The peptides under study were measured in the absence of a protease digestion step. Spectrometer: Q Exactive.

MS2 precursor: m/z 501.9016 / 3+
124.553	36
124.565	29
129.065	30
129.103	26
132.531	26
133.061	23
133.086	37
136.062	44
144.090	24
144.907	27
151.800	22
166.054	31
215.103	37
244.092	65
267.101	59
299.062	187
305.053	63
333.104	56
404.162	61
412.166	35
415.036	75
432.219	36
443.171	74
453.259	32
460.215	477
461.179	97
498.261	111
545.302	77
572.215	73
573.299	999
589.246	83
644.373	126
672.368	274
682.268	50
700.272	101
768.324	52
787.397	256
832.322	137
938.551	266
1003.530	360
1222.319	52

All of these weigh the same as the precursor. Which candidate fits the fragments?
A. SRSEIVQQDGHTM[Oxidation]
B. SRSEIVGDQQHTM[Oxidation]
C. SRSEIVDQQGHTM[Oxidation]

Answer: C
Number of matched b and y ions: 8 for A, 7 for B and 10 for C.

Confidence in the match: 99%
Peak annotations: 573.30 = b(5); 460.22 = b(4); 672.37 = b(6); 787.40 = b(7); 832.32 = y(7); 644.37 = a(6); 700.27 = y(6)-NH3; 461.18 = y(4); 589.25 = y(5); 545.30 = a(5); 443.17 = y(4)-H2O; 572.22 = y(5)-NH3; 244.09 = int DQ; 404.16 = y(3); 267.10 = y(2); 768.32 = y(7)-CH4SO; 215.10 = int VD; 432.22 = a(4); 166.05 = y(1)